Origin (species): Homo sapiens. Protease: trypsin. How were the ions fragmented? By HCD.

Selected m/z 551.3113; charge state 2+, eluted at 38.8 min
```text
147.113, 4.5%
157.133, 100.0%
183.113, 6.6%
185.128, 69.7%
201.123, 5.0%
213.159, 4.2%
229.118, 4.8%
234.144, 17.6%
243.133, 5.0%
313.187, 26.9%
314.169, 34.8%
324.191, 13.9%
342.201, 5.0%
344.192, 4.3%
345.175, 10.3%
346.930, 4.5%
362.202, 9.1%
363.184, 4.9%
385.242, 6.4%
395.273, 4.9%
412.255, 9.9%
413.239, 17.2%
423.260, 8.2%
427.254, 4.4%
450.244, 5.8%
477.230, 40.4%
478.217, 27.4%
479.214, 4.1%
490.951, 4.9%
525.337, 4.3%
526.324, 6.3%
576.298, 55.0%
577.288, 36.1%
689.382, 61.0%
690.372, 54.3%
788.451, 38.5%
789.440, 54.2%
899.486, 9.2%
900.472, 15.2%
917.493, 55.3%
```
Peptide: ALQ(+0.98)VLVDQSK
Conf.: 99%
Mods: deamidation on Q3
Theoretical neutral mass: 1100.6077 Da
Error: +0.3 ppm
Share of listed intensity explained: 69%
Source protein: Vam6/Vps39-like protein (VPS39, Q96JC1)
Protein positions: 518-527
Organism: Homo sapiens
Stretches of unproven order: A1-L2
Explained peaks: 157.133 a2, 185.128 b2, 689.382 y6, 917.493 y8, 576.298 y5, 477.230 y4, 788.451 y7, 314.169 b3, 234.144 y2, 413.239 b4, 900.472 y8-17, 345.175 y3-17, 899.486 y8-18, 362.202 y3, 385.242 a4, 526.324 b5, 450.244 y8-18^2+, 243.133 internal-LQ(+0.98), 201.123 internal-Q(+0.98)V-28, 342.201 internal-LQ(+0.98)V, 229.118 internal-Q(+0.98)V, 147.113 y1, 427.254 internal-VLVD, 344.192 y3-18, 213.159 internal-VL